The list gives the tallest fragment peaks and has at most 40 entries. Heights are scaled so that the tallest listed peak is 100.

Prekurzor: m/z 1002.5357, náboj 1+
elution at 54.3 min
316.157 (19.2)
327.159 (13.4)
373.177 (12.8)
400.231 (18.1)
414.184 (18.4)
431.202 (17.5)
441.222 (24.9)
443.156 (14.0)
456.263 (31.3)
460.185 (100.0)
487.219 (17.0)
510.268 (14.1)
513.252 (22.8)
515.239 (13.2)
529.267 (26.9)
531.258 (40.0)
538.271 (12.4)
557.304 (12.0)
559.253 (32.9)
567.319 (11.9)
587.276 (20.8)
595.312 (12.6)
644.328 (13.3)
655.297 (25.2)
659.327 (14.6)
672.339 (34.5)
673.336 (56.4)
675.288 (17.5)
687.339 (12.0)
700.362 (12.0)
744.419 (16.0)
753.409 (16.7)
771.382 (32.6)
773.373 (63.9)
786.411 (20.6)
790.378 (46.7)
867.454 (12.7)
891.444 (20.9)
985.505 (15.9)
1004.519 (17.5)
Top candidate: VIWGTDVNV
Estimated confidence: very strong, 99%
Other candidates: none
Modifications: none
Calculated mass: 1001.5182 Da
Precursor error: +10.2 ppm
Share of listed intensity explained: 32%
Labelled peaks:
internal-TDV	316.157
internal-GTDV	373.177
b4	456.263
internal-WGTD	460.185
y5-H2O	529.267
y6-NH3	587.276
b6	672.339
y7	790.378
precursor-NH3	985.505

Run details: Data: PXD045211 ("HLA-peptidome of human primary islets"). Organism of origin: Homo sapiens. Sample details: material: pancreatic islets; clinical group: non-diabetic donor; treatment: none (untreated); extract: HLA class I-bound peptides (W6/32 immunoprecipitation). Digestion: none; peptides measured without protease treatment. MS instrument: timsTOF SCP.